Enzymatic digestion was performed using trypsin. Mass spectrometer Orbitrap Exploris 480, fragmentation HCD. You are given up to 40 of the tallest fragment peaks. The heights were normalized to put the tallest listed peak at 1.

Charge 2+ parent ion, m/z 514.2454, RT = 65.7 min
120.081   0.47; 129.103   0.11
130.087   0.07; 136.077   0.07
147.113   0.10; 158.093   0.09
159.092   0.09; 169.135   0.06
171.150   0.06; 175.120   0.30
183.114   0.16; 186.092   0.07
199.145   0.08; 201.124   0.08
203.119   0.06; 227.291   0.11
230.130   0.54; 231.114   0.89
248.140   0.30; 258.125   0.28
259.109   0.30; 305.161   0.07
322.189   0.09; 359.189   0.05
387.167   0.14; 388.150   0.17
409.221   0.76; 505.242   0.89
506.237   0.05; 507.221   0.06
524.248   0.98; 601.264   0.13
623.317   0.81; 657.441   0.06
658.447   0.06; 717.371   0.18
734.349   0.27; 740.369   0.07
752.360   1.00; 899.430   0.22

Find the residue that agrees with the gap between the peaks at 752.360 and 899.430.
The gap is 147.070, which matches phenylalanine (F), residue mass 147.068.

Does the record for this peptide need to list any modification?
No, there is none to report.

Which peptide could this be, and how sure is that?
QFEVDSFR
ID confidence: 0.99

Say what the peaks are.
175.120 y1+; 322.189 y2+; 409.221 y3+; 524.248 y4+; 623.317 y5+; 752.360 y6+; 899.430 y7+; 158.093 y1-NH3+; 305.161 y2-NH3+; 506.237 y4-H2O+; 507.221 y4-NH3+; 734.349 y6-H2O+; 258.125 b2-H2O+; 259.109 b2-NH3+; 387.167 b3-H2O+; 388.150 b3-NH3+; 601.264 b5-H2O+; 248.140 a2+; 505.242 p-H2O++; 120.081 Imm-F

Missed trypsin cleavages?
None present.

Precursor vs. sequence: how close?
Referenced to the computed m/z of 514.2458, the error is -0.8 ppm.